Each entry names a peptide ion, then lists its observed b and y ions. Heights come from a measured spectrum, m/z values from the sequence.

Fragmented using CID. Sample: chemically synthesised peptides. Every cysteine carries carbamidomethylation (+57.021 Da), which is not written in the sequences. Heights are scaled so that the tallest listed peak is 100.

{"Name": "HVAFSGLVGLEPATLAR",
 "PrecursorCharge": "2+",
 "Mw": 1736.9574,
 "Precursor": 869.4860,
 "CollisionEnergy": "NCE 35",
 "data": {"246.156": [1, "y2"], "308.172": [3, "b3"], "359.240": [3, "y3"], "406.227": [1, "b8^2"], "434.737": [1, "b9^2"], "455.240": [8, "b4"], "460.288": [3, "y4"], "464.267": [1, "y9^2"], "491.279": [1, "b10^2"], "531.325": [2, "y5"], "542.272": [5, "b5"], "570.343": [2, "y11^2"], "599.294": [9, "b6"], "604.327": [1, "b12^2"], "628.378": [60, "y6"], "642.370": [3, "y13^2"], "690.370": [1, "b14^2"], "712.378": [28, "b7"], "751.422": [3, "y15^2"], "757.420": [42, "y7"], "782.430": [3, "b16^2"], "811.446": [76, "b8"], "870.504": [1, "y8"], "927.526": [100, "y9"], "981.552": [25, "b10"], "1026.594": [36, "y10"], "1110.594": [32, "b11"], "1139.678": [10, "y11"], "1196.700": [17, "y12"], "1207.647": [2, "b12"], "1278.684": [1, "b13"], "1283.732": [21, "y13"], "1379.732": [2, "b14"], "1430.800": [15, "y14"], "1492.816": [4, "b15"], "1501.837": [38, "y15"], "1563.853": [2, "b16"], "1600.906": [2, "y16"]}}

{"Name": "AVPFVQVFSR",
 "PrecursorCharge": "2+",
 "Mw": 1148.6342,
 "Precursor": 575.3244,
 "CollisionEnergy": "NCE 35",
 "data": {"171.113": [1, "b2"], "175.119": [1, "y1"], "262.151": [2, "y2"], "268.166": [1, "b3"], "368.211": [1, "y6^2"], "409.219": [2, "y3"], "415.234": [1, "b4"], "490.272": [100, "y8^2"], "508.288": [2, "y4"], "514.302": [2, "b5"], "636.346": [2, "y5"], "642.361": [1, "b6"], "735.415": [1, "y6"], "741.429": [1, "b7"], "882.483": [1, "y7"], "888.498": [3, "b8"], "975.530": [2, "b9"], "979.536": [7, "y8"]}}

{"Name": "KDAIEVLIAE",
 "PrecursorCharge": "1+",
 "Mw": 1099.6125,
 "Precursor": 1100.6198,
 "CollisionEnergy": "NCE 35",
 "data": {"315.166": [1, "b3"], "332.182": [1, "y3"], "428.250": [2, "b4"], "445.266": [1, "y4"], "544.334": [1, "y5"], "557.293": [4, "b5"], "656.361": [14, "b6"], "673.377": [1, "y6"], "769.445": [33, "b7"], "786.461": [1, "y7"], "857.498": [1, "y8"], "882.529": [100, "b8"], "953.567": [76, "b9"], "972.525": [1, "y9"]}}

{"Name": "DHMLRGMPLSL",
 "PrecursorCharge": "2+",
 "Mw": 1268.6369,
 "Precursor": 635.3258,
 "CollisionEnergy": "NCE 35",
 "data": {"219.134": [3, "y2"], "253.093": [6, "b2"], "327.163": [1, "b5^2"], "332.218": [1, "y3"], "384.134": [6, "b3"], "387.221": [1, "y7^2"], "421.194": [3, "b7^2"], "429.271": [27, "y4"], "469.720": [14, "b8^2"], "497.218": [3, "b4"], "526.262": [36, "b9^2"], "560.311": [38, "y5"], "569.778": [100, "b10^2"], "577.812": [8, "y10^2"], "617.333": [34, "y6"], "653.319": [4, "b5"], "710.340": [1, "b6"], "773.434": [5, "y7"], "841.381": [43, "b7"], "886.518": [7, "y8"], "938.434": [2, "b8"], "1017.558": [10, "y9"], "1051.518": [6, "b9"], "1138.550": [3, "b10"]}}